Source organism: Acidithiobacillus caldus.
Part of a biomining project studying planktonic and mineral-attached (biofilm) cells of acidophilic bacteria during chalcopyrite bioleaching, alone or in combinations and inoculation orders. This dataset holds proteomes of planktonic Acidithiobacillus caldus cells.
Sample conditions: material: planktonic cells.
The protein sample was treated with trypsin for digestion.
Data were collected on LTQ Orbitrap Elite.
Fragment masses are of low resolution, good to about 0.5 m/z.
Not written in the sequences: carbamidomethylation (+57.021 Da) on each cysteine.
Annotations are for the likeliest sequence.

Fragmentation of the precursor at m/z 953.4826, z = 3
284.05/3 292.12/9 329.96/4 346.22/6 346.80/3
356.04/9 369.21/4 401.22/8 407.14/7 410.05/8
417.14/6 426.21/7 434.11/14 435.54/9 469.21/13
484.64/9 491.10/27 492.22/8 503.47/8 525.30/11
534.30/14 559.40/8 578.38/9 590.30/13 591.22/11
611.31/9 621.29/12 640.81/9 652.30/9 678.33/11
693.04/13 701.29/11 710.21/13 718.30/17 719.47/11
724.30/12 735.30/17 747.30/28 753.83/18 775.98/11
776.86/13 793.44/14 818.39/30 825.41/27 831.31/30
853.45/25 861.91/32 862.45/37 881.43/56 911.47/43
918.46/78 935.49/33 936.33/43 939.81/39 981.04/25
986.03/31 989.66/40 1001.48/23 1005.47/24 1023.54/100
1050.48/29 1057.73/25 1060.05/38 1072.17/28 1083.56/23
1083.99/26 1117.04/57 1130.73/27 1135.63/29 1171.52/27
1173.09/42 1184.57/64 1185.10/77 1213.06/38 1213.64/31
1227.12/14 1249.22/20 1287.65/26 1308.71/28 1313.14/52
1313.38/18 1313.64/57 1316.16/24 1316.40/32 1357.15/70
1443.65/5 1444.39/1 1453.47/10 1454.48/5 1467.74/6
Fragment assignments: {"y3-NH3": 346.22, "b4": 401.22, "y4-NH3": 417.14, "y4": 434.11, "y5": 491.10, "y5 iso1": 492.22, "y6": 590.30, "y7": 718.30, "b7-NH3": 724.30, "b16++": 861.91, "y8": 881.43, "b17++": 918.46, "y19++": 986.03, "b19++": 989.66, "y10-H2O": 1005.47, "y10": 1023.54, "y21++": 1117.04, "y22++": 1173.09, "b22++": 1184.57, "b23++": 1213.06, "y24++": 1287.65, "b25++": 1313.64, "b26++": 1357.15}
Likeliest peptide: GDLDILNFALNAEHQAIAAYQVGAESK
Reliability: 99%
Modifications: none; Molecular formula: C126H196N34O42; Calculated monoisotopic mass: 2857.4246 Da; Mass error: +0.5 ppm; Explained intensity: 39%; Cleavages seen: 14 of 26; From protein: Ferritin (BAE27_14090, A0A1E7YYQ1); Species: Acidithiobacillus caldus